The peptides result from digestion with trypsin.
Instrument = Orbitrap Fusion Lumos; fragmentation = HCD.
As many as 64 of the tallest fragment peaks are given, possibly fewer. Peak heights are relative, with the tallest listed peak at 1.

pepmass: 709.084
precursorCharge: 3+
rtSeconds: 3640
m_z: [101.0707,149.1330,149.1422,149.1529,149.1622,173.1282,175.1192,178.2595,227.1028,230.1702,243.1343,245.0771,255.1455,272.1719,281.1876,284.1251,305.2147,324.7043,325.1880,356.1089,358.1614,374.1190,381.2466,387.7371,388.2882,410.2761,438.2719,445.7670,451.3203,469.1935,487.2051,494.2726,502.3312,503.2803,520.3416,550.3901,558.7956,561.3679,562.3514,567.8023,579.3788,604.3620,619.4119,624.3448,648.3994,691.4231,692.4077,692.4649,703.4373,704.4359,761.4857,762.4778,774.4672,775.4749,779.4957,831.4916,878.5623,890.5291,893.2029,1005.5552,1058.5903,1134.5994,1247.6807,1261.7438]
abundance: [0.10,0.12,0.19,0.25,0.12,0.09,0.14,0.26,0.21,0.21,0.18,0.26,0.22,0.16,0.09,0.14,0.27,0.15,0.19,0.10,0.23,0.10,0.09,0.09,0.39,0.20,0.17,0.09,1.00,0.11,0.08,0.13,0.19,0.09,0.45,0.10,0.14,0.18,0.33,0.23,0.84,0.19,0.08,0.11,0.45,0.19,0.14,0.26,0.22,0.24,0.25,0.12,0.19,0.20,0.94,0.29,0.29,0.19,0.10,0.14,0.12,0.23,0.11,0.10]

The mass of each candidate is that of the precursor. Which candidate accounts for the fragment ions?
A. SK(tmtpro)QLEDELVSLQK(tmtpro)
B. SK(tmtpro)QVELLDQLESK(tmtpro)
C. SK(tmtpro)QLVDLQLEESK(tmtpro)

A; SK(tmtpro)QLEDELVSLQK(tmtpro). b and y ions with a match: 18 for A, 4 for B and 6 for C.

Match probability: 0.99
Peaks accounted for: 101.07 = immonium Q | 243.13 = internal LE | 245.08 = internal ED | 305.21 = whole tag | 324.70 = b3^2 | 356.11 = internal EDE-18 | 358.16 = internal LED | 374.12 = internal EDE | 381.25 = b4^2 | 445.77 = b5^2 | 451.32 = y1 | 487.21 = internal LEDE | 494.27 = b6-18^2 | 502.33 = b2-18 | 503.28 = b6^2 | 520.34 = b2 | 558.80 = b7-18^2 | 561.37 = y2-18 | 562.35 = y2-17 | 567.80 = b7^2 | 579.38 = y2 | 624.34 = b8^2 | 648.40 = b3 | 692.46 = y3 | 761.49 = b4 | 779.50 = y4 | 878.56 = y5 | 890.53 = b5 | 1005.56 = b6 | 1134.60 = b7 | 1247.68 = b8